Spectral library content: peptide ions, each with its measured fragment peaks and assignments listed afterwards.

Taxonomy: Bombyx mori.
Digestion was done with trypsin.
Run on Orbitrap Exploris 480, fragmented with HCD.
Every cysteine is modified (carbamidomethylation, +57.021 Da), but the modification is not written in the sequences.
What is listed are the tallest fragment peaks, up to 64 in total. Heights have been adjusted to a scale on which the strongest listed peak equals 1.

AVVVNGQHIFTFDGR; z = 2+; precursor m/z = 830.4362
157.134 [0.10]
171.114 [0.89] "b2"
171.150 [0.11] "internal VV-CO"
173.057 [0.12] "internal DG"
175.120 [0.14] "y1"
185.130 [0.08]
185.166 [0.13]
186.125 [0.08]
187.109 [0.08]
199.146 [0.12] "internal VV"
204.136 [0.76]
213.162 [0.07]
225.161 [0.15]
232.142 [1.00] "y2"
240.136 [0.27]
242.152 [0.11]
251.152 [0.07] "internal HI"
258.146 [0.17]
268.131 [0.33]
270.183 [0.81] "b3"
286.142 [0.80]
333.192 [0.08]
339.167 [0.23]
347.169 [0.10] "y3"
357.180 [0.34]
369.253 [0.12] "b4"
376.184 [0.10]
460.736 [0.16]
494.240 [0.12] "y4"
496.754 [0.07] "y8^2"
518.248 [0.13]
539.253 [0.07]
589.298 [0.08] "y10^2"
595.286 [0.26] "y5"
646.313 [0.16] "y11^2"
695.850 [0.16] "y12^2"
696.363 [0.12]
707.345 [0.14]
717.341 [0.13]
718.331 [0.07]
742.357 [0.71] "y6"
745.397 [0.16]
766.394 [0.16]
805.442 [0.17] "b8"
821.932 [0.12] "precursor-NH3^2"
832.367 [0.07]
855.444 [0.44] "y7"
918.531 [0.10] "b9"
920.469 [0.17]
970.395 [0.07]
992.506 [0.48] "y8"
1035.486 [0.14]
1068.489 [0.15]
1120.569 [0.13] "y9"
1121.557 [0.07]
1177.582 [0.40] "y10"
1207.543 [0.18]
1274.607 [0.12] "y11-NH3"
1291.626 [0.68] "y11"
1335.589 [0.08]
1373.658 [0.08] "y12-NH3"
1390.697 [0.35] "y12"
1489.778 [0.10] "y13"
1490.750 [0.07]
Certainty: near certain